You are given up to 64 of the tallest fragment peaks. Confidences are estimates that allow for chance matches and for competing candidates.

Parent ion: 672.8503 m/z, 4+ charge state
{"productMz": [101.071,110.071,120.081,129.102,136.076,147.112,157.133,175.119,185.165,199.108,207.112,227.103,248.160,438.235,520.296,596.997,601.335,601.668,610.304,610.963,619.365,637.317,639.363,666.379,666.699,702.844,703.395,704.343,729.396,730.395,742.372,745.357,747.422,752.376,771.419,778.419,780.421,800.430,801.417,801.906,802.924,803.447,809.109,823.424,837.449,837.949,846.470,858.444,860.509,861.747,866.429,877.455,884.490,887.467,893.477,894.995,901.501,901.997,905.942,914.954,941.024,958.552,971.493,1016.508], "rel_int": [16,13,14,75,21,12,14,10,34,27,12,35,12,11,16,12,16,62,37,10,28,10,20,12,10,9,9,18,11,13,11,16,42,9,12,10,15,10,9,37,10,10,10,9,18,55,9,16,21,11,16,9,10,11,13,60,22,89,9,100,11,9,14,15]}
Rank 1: KFIMVQLPELTDEKSEAYKAGYK
Assignment confidence: fairly confident
Next best: none in contention
Modifications: none
Monoisotopic mass: 2687.3880 Da
Mass error: -5.9 ppm
Intensity explained: 40%
Bond coverage: 12 of 22
Source protein: site-specific DNA-methyltransferase (adenine-specific) (Amuc_1521, B2ULF5)
Protein positions: 447-469
Taxon: Akkermansia muciniphila
Observed mass: 2687.372 Da
Residues whose order the peaks leave open: K1-M4, T11-K14, S15-E16, Y18-K19, A20-Y22
Annotation: 914.954 is y16^2; 129.102 is y1-18; 747.422 is b6; 801.906 is y14^2; 610.304 is y16^3; 619.365 is b5; 860.509 is b7; 136.076 is imm Y; 101.071 is imm Q; 520.296 is b4; 866.429 is y15^2; 745.357 is y13^2; 1016.508 is y9; 971.493 is y17^2; 120.081 is imm F; 730.395 is b6-17; 147.112 is y1; 729.396 is y6; 438.235 is y4; 800.430 is y7; 905.942 is y16-18^2

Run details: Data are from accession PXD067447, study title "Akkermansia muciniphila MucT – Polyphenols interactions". The sample comes from Akkermansia muciniphila ATCC BAA-835. The sample: strain: MucT (ATCC BAA-835); material: cells; medium: basal medium; treatment: vehicle control; time: 21 h. Proteins were subjected to digestion with trypsin. The instrument in this experiment was Orbitrap Exploris 480; ions were fragmented by HCD.